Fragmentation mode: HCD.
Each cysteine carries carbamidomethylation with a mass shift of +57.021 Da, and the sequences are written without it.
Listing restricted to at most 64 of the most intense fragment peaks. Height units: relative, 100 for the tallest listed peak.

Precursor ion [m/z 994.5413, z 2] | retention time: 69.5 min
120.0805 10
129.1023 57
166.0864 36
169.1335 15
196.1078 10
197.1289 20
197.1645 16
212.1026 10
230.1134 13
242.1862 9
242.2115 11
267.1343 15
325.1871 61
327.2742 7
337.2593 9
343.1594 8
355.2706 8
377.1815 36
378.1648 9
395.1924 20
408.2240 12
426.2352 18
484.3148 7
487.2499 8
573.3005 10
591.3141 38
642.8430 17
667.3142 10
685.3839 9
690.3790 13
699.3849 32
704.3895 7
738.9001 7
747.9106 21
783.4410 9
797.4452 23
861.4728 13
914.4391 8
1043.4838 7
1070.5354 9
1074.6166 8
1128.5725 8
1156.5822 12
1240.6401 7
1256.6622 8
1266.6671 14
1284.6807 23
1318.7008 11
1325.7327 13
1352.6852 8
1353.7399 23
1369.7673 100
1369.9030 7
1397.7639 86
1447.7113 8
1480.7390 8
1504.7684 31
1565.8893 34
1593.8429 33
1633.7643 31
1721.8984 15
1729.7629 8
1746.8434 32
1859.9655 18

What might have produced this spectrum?
1) KLLEGEEN(+0.98)RITIPVQTF (confidence 0.99)

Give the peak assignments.
1369.7673 (a12), 1397.7639 (b12), 325.1871 (internal PVQ), 591.3141 (y5), 377.1815 (y3-H2O), 166.0864 (y1), 699.3849 (b12++), 1504.7684 (y13), 797.4452 (b14++), 1284.6807 (b11), 747.9106 (b13++), 197.1289 (internal PV), 395.1924 (y3), 1859.9655 (y16), 426.2352 (internal PVQT), 642.8430 (b11++), 169.1335 (internal PV-CO), 267.1343 (y2), 1266.6671 (b11-H2O), 230.1134 (internal QT), 861.4728 (b15++), 690.3790 (b12-H2O++), 1318.7008 (y11), 573.3005 (y5-H2O), 120.0805 (imm. F), 212.1026 (internal QT-H2O), 242.1862 (b2), 378.1648 (y3-NH3), 337.2593 (b3-H2O), 355.2706 (b3), 914.4391 (b8), 327.2742 (a3), 738.9001 (b13-H2O++), 484.3148 (b4)

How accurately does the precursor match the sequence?
Calculated m/z: 994.5386; error: +2.7 ppm.